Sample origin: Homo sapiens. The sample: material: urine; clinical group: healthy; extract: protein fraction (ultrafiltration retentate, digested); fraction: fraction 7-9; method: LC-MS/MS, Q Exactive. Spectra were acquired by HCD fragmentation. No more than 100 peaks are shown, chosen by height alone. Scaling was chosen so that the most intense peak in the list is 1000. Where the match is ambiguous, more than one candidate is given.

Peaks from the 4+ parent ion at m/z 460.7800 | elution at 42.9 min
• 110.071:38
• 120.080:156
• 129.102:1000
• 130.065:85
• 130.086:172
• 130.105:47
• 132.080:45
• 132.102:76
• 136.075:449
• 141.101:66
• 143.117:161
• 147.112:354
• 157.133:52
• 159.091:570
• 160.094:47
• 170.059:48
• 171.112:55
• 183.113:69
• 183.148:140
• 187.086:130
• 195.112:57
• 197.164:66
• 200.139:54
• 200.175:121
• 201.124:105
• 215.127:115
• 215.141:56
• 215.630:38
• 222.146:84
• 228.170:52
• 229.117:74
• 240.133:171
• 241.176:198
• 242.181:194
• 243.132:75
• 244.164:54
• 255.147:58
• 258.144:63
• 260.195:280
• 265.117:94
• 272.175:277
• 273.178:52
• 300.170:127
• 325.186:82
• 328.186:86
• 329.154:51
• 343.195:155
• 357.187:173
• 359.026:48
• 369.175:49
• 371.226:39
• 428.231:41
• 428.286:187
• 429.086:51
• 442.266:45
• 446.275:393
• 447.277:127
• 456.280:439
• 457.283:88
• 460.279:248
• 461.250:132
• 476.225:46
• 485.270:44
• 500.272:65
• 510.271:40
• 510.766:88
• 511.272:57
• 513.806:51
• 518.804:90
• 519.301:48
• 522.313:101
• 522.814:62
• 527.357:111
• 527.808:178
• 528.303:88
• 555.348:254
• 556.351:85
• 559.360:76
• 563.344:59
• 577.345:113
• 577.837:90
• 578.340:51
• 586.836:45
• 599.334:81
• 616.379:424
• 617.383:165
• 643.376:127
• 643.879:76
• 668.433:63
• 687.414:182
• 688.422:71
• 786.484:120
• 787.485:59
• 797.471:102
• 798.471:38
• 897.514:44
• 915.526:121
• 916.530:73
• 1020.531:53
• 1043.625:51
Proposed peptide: KVDLVLEKEVAGLWIK (very high)
Modified residues: none
Chemical formula: C87H146N20O23
Error: +2.1 ppm
Matched intensity: 69%
Cleavages seen: 14 of 15
Taxon: Homo sapiens
Observed mass: 1839.091 Da
Annotated peaks: 147.112 y_1, 260.195 y_2, 446.275 y_3, 559.360 y_4, 616.379 y_5, 687.414 y_6, 786.484 y_7, 915.526 y_8, 1043.625 y_9, 522.313 y_9++, 586.836 y_10++, 643.376 y_11++, 228.170 b_2, 343.195 b_3, 456.280 b_4, 555.348 b_5, 668.433 b_6, 797.471 b_7, 527.808 b_9++, 577.345 b_10++, 129.102 y_1-H2O, 130.086 y_1-NH3, 215.127 y_3-NH3++, 897.514 y_8-H2O, 513.806 y_9-NH3++, 325.186 b_3-H2O, 518.804 b_9-H2O++, 200.175 a_2, 428.286 a_4, 527.357 a_5, 143.117 VA-CO internal, 171.112 VA internal, 201.124 DL-CO internal, 229.117 DL internal, 240.133 EK-H2O internal, 243.132 LE internal, 258.144 EK internal, 272.175 LW-CO internal, 300.170 LW internal, 328.186 VDL internal, 371.226 LEK internal, 500.272 LEKE internal, 159.091 imm(W), 130.105 y_1-H2O iso1, 160.094 imm(W) iso1, 215.630 y_3-NH3++ iso1, 273.178 LW-CO internal iso1, 447.277 y_3 iso1, 457.283 b_4 iso1, 522.814 y_9++ iso1, 556.351 b_5 iso1, 617.383 y_5 iso1, 643.879 y_11++ iso1, 688.422 y_6 iso1, 787.485 y_7 iso1, 798.471 b_7 iso1, 916.530 y_8 iso1